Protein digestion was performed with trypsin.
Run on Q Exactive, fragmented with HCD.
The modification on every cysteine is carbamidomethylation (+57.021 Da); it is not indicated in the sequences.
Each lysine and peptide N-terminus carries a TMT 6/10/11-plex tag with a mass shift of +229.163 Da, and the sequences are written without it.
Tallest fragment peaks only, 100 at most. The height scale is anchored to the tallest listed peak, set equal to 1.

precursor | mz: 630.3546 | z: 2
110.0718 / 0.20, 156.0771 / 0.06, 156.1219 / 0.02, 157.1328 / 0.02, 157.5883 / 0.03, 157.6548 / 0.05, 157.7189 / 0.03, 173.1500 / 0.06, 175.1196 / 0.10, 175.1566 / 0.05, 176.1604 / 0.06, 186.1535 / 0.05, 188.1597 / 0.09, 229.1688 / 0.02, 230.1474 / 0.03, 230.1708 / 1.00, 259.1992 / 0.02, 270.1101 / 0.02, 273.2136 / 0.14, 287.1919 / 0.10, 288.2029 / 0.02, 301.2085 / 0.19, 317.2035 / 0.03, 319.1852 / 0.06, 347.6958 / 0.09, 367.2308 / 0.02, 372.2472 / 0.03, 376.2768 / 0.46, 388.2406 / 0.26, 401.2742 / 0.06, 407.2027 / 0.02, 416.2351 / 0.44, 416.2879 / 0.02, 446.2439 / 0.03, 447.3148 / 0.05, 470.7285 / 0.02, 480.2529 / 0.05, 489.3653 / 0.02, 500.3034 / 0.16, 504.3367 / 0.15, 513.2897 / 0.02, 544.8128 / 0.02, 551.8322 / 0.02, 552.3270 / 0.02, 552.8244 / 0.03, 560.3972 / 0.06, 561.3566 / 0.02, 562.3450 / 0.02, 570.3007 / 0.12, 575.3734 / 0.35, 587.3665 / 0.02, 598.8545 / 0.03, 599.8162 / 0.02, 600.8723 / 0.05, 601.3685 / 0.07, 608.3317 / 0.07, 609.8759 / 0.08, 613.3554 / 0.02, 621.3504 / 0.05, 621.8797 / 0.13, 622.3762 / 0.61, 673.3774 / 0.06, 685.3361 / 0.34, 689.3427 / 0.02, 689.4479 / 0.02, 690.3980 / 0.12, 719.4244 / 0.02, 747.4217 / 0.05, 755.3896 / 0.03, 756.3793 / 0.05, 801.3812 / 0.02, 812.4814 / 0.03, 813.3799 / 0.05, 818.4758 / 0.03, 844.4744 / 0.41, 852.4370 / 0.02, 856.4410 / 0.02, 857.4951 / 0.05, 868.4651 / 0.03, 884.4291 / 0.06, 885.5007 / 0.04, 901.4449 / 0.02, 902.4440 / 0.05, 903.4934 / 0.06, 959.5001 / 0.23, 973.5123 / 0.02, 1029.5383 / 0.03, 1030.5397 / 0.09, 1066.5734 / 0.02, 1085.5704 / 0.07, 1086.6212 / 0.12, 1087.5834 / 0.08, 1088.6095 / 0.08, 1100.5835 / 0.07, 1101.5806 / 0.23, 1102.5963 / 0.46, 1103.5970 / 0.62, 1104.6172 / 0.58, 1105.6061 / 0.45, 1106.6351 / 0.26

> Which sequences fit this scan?
GEPGDAGAK
P(correct): 99%
Alternatives: none

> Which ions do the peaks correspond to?
y1 +K 376.2768 | y2 +A 447.3148 | y3 +G 504.3367 | y4 +A 575.3734 | y5 +D 690.3980 | y6 +G 747.4217 | y7 +P 844.4744 | y8 +E 973.5123 | b1 +G 287.1919 | b2 +E 416.2351 | b3 +P 513.2897 | b4 +G 570.3007 | b5 +D 685.3361 | b6 +A 756.3793 | b8 +GA 884.4291 | y5-NH3 673.3774 | a1 259.1992 | a2 388.2406 | a8 856.4410 | precursor-H2O 2+ 621.3504 | internal PGD 270.1101 | cleaved tag 230.1708

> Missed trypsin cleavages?
No site was missed.

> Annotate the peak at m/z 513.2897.
The peak at m/z 513.2897 is assigned to b3, which represents the first 3 residues (GEP), charge 1+.

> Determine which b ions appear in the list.
b1, b2, b3, b4, b5, b6 and b8.